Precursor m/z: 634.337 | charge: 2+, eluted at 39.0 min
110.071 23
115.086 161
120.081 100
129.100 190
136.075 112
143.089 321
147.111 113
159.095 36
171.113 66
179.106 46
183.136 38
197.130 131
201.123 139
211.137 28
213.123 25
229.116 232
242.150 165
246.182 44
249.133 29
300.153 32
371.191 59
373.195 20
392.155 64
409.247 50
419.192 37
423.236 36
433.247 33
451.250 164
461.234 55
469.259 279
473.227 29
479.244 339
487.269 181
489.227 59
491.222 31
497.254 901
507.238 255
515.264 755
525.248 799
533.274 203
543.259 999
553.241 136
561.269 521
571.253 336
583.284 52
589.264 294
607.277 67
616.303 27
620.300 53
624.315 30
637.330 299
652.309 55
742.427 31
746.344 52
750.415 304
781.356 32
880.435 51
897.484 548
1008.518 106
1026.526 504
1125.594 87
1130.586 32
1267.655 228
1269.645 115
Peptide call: AAVEFINNYVK [very high, 99%]
Chemical formula: C59H90N14O17
Monoisotopic mass: 1266.6608 Da
Bonds covered: 8 of 10
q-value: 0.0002
Measured neutral mass: 1266.659 Da
Peptide ends: one end was not made by the enzyme
Labelled peaks:
110.071 23 unassigned
115.086 161 a2
120.081 100 F immonium
129.100 190 unassigned
136.075 112 Y immonium
143.089 321 unassigned
147.111 113 y1
159.095 36 unassigned
171.113 66 unassigned
179.106 46 unassigned
183.136 38 unassigned
197.130 131 unassigned
201.123 139 unassigned
211.137 28 unassigned
213.123 25 unassigned
229.116 232 unassigned
242.150 165 b3
246.182 44 y2
249.133 29 unassigned
300.153 32 int. AVE
371.191 59 b4
373.195 20 unassigned
392.155 64 int. NNY
409.247 50 y3
419.192 37 unassigned
423.236 36 unassigned
433.247 33 unassigned
451.250 164 unassigned
461.234 55 unassigned
469.259 279 unassigned
473.227 29 unassigned
479.244 339 unassigned
487.269 181 unassigned
489.227 59 unassigned
491.222 31 int. NNYV
497.254 901 unassigned
507.238 255 unassigned
515.264 755 unassigned
525.248 799 unassigned
533.274 203 unassigned
543.259 999 unassigned
553.241 136 unassigned
561.269 521 unassigned
571.253 336 unassigned
583.284 52 unassigned
589.264 294 unassigned
607.277 67 unassigned
616.303 27 unassigned
620.300 53 y5-NH3
624.315 30 unassigned
637.330 299 y5
652.309 55 unassigned
742.427 31 unassigned
746.344 52 unassigned
750.415 304 y6
781.356 32 unassigned
880.435 51 unassigned
897.484 548 y7
1008.518 106 y8-H2O
1026.526 504 y8
1125.594 87 y9
1130.586 32 unassigned
1267.655 228 unassigned
1269.645 115 unassigned

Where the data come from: Proteins were cut into peptides with trypsin.